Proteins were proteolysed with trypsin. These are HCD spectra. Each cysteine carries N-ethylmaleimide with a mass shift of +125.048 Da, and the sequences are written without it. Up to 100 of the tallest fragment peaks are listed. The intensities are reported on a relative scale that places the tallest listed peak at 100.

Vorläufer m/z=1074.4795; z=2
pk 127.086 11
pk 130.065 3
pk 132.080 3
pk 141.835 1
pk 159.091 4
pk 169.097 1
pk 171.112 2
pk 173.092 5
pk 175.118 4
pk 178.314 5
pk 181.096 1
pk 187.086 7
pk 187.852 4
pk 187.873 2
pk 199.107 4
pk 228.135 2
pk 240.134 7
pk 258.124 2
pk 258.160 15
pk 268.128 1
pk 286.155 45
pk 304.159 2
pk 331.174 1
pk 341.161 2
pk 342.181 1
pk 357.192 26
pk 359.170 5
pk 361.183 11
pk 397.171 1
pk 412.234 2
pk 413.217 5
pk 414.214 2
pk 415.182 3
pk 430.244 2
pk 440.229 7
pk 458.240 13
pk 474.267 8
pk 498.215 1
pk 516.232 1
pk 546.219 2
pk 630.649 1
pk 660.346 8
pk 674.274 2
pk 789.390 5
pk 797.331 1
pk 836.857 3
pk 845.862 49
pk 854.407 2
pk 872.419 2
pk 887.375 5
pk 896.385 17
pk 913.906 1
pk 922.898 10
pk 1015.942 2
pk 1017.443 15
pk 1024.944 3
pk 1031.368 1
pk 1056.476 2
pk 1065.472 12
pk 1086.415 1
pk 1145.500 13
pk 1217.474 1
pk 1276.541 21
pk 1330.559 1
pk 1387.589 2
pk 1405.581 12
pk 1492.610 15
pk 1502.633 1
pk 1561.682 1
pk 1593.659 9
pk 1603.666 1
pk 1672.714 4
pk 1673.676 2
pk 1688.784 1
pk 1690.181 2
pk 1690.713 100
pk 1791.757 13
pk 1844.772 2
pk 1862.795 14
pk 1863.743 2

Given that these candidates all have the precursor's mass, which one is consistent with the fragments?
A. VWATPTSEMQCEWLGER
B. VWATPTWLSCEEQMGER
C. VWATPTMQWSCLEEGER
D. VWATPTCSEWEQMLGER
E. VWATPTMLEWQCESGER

VWATPTSEMQCEWLGER, candidate A.

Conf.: high, 99%
Ions assigned:
imm W 159.09
LG internal 171.11
AT internal 173.09
y1 175.12
TP-H2O internal 181.10
TP internal 199.11
WA internal 258.12
a2 258.16
b2 286.16
y2 304.16
WAT-H2O internal 341.16
b3 357.19
WAT internal 359.17
y3 361.18
PTSE internal 415.18
a4 430.24
b4-H2O 440.23
b4 458.24
y4 474.27
PTSEM internal 546.22
y5 660.35
y6 789.39
y12^2 797.33
y13-H2O^2 836.86
y13^2 845.86
b8-H2O 854.41
b8 872.42
y14-H2O^2 887.38
y14^2 896.39
y15-H2O^2 922.90
y16-H2O^2 1015.94
y7 1017.44
y16^2 1024.94
parent-H2O^2 1065.47
y8 1145.50
y9 1276.54
y10-H2O 1387.59
y10 1405.58
y11 1492.61
y12 1593.66
y13-H2O 1672.71
y13-NH3 1673.68
y13 1690.71
y14 1791.76
b15 1844.77
y15 1862.80